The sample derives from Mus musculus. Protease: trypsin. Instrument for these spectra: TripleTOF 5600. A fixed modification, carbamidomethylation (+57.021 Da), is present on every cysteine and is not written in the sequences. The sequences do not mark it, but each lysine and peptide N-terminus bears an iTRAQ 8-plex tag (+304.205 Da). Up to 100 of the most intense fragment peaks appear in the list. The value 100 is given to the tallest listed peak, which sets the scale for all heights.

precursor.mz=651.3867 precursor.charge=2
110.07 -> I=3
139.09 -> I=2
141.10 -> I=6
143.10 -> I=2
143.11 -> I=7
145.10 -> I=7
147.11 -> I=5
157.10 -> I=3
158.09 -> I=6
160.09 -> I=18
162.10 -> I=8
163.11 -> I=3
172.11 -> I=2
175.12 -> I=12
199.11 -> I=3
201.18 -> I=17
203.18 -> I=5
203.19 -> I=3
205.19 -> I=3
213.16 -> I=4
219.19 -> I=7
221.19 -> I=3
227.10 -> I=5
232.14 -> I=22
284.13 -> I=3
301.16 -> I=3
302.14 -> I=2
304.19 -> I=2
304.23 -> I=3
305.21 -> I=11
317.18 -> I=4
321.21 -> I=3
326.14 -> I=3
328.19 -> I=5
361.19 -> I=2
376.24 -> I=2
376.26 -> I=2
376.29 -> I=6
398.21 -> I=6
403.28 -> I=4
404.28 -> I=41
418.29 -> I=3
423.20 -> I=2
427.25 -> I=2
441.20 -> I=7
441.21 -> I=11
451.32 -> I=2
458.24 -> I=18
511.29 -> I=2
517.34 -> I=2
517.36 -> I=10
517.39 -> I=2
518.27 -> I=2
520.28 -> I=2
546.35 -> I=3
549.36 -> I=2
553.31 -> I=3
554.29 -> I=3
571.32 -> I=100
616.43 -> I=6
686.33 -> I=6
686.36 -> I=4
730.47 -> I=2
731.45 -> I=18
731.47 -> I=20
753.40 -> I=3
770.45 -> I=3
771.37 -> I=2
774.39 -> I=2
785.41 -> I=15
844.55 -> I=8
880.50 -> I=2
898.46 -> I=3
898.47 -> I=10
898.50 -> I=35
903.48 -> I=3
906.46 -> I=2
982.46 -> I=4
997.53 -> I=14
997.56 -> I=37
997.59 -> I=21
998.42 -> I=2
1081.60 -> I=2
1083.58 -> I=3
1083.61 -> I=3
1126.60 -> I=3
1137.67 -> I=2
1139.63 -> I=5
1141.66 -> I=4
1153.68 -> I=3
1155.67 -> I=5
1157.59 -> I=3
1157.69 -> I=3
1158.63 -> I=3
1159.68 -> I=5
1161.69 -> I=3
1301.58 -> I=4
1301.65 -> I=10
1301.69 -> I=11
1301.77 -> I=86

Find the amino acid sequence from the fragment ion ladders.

For precursor m/z 651.3867 and charge 2+: neutral mass 1300.759 Da.

Beginning at water plus a proton (19.018), read the y ions from the C-terminus:
y1 175.12: +156.10 = R
y2 232.14: +57.02 = G
y4 458.24: +226.10 = a gap consistent with E + P
y5 571.32: +113.08 = L/I
y6 686.33: +115.01 = D
y7 785.41: +99.08 = V
y8 898.50: +113.09 = L/I
MH+ minus the last y ion: 403.27 = V with the terminal +304.21

b series, reading in from the N-terminus, initial value a proton (1.007):
b1 404.28: +403.27 = V with the terminal +304.21
b2 517.36: +113.08 = L/I
b3 616.43: +99.07 = V
b4 731.47: +115.04 = D
b5 844.55: +113.08 = L/I

Reading, N- to C-terminus: VLVDL(226.10 Da)GR (unresolved stretches are given as masses). Leu and Ile weigh the same, so both are written L.

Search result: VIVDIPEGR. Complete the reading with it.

- PE: calculated 226.095, observed 226.10
Whole peptide: calculated 1300.766 Da, measured 1300.759.

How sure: very high
Assigned peaks: y_1-NH3 158.09; y_1 175.12; y_2 232.14; internal-IVD 328.19; a_1 376.29; b_1 404.28; y_4-NH3 441.21; y_4 458.24; b_2 517.36; y_5-H2O 553.31; y_5-NH3 554.29; y_5 571.32; b_3 616.43; y_6 686.33; b_4 731.47; y_7 785.41; b_5 844.55; y_8-H2O 880.50; y_8 898.50; precursor 1301.77